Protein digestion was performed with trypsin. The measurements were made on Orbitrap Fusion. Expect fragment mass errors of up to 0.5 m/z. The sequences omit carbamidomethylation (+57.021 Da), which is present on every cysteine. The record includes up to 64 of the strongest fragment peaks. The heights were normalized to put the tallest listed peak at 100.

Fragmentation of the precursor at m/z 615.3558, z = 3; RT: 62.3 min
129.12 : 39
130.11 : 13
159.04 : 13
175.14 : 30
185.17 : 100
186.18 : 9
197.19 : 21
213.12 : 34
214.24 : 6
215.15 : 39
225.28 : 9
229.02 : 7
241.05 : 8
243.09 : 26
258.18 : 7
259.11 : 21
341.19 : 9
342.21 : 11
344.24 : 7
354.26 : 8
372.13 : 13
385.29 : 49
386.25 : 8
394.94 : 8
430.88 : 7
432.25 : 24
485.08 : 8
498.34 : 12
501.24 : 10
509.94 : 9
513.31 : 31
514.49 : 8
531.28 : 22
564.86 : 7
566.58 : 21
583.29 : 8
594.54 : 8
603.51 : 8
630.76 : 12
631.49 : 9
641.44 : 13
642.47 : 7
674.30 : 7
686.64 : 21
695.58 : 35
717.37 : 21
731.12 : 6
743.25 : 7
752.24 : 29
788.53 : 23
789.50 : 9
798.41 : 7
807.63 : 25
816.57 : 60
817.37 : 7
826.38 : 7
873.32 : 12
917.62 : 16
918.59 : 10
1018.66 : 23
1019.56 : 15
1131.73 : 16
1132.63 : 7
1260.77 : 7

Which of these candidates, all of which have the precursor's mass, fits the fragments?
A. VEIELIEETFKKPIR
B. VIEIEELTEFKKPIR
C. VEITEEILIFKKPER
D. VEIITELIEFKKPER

Best fit: B
Ion matches (b and y): 15 for A, 20 for B, 6 for C and 7 for D.

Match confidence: 99%
Peak assignments: a2 at 185.17, y13^2 at 816.57, y3 at 385.29, y11^2 at 695.58, b2 at 213.12, y4 at 513.31, y1 at 175.14, y12^2 at 752.24, y13-H2O^2 at 807.63, y6 at 788.53, y8 at 1018.66, y9^2 at 566.58, y11-H2O^2 at 686.64, y7 at 917.62, y9 at 1131.73, y8 iso1 at 1019.56, y5 at 641.44, y10^2 at 630.76, y14^2 at 873.32, b3 at 342.21, y7 iso1 at 918.59, y6 iso1 at 789.50, y8^2 at 509.94, y6^2 at 394.94, y4 iso1 at 514.49, y3 iso1 at 386.25, b7 at 826.38, y10 at 1260.77, y9 iso1 at 1132.63